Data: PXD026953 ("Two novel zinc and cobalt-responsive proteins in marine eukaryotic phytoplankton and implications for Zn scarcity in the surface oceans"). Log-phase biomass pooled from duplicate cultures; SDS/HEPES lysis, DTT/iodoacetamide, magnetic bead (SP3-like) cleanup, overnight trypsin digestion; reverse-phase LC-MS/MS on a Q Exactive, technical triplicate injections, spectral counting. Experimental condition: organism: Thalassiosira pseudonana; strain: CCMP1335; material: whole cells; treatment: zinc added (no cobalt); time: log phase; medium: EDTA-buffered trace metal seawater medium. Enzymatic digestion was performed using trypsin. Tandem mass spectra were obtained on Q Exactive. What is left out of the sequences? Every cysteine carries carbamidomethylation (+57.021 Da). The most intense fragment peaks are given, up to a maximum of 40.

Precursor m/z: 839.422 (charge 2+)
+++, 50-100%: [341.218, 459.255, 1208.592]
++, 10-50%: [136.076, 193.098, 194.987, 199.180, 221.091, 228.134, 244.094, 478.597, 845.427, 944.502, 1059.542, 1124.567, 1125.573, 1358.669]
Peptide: GYVGELDVGDLTPNTK
Confidence: 0.90
Alternatives: none found
PTMs: none
Formula: C73H116N18O27
Calculated mass: 1676.8257 Da
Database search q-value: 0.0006
Observed mass: 1676.829 Da
Order not fixed by the main ion series: G1-Y2, G4-L6, G9-T12, P13-K16
Labelled peaks: 136.076 is immonium Y | 193.098 is a2 | 221.091 is b2 | 459.255 is y4 | 845.427 is y8 | 944.502 is y9 | 1059.542 is y10 | 1358.669 is y13